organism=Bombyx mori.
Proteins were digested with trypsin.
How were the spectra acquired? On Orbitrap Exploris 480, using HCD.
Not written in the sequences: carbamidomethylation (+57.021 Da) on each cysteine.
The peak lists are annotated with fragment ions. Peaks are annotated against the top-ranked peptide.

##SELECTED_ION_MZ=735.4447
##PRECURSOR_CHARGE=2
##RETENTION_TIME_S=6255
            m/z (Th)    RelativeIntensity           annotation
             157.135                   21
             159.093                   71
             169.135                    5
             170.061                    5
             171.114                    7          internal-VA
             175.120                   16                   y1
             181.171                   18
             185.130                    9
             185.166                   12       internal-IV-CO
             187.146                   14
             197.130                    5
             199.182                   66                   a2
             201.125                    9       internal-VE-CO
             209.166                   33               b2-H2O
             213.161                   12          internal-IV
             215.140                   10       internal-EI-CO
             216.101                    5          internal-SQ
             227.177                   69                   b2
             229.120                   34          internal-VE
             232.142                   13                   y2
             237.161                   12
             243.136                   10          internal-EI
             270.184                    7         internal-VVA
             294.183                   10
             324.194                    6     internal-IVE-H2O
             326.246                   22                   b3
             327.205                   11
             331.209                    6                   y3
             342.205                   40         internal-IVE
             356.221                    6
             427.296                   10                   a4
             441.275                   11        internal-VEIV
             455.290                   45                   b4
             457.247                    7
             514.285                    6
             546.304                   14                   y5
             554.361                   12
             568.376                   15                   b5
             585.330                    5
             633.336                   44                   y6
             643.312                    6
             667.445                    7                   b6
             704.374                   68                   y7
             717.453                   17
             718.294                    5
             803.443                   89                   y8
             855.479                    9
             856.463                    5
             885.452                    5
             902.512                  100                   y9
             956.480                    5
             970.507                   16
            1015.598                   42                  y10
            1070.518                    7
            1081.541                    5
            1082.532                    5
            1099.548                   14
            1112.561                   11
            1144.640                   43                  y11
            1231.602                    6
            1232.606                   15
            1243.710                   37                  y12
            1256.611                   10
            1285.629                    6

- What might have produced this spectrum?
  - LIVEIVVASSQVGR (0.99)

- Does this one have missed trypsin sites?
  No.

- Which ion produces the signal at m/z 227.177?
  The peak at m/z 227.177 is the ion b2, which here means the first 2 residues (LI), charge 1+.